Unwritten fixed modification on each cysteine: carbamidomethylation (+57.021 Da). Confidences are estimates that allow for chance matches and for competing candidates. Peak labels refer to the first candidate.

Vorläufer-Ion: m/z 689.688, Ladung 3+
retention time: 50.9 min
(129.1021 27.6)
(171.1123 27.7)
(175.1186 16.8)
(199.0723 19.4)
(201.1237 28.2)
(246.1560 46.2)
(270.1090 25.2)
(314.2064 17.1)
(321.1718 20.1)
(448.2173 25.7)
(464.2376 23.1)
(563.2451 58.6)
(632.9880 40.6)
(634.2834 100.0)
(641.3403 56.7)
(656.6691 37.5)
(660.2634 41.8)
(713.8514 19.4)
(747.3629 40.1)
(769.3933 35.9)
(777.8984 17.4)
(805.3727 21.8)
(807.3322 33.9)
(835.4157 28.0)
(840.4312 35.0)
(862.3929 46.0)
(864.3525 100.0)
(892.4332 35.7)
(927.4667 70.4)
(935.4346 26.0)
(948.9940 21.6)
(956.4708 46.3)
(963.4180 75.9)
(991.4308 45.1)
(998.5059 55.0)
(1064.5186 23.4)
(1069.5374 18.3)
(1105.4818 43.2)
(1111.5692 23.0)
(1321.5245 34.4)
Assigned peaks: 171.1123 [b2] | 175.1186 [y1] | 321.1718 [y5^2+] | 464.2376 [y8^2+] | 632.9880 [y17^3+] | 641.3403 [y5] | 656.6691 [y18^3+] | 713.8514 [b14^2+] | 769.3933 [y6] | 777.8984 [y14^2+] | 835.4157 [y15^2+] | 840.4312 [y7] | 892.4332 [y16^2+] | 927.4667 [y8] | 956.4708 [b9] | 998.5059 [y9] | 1069.5374 [b10] | 1111.5692 [y10]
Candidate: VALNDKDEALASAQHELSR
Assignment confidence: confident, 99%
Modified residues: none
Formula: C86H143N27O32
Bonds covered: 12 of 18
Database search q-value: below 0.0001
From protein: Uncharacterized protein (TGME49_230340, S8GB40)
Residues: 735-753
Protein's organism: Toxoplasma gondii
Precursor neutral mass: 2066.042 Da
Residues whose order the peaks leave open: K6-A9, H15-S18

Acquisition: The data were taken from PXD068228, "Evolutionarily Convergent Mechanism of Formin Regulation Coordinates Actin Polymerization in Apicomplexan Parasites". The sample analysed here came from Toxoplasma gondii ME49. Experimental condition: strain: ME49; extract: in-gel tryptic digest. Protein cleavage by trypsin. Data were collected on Orbitrap Eclipse.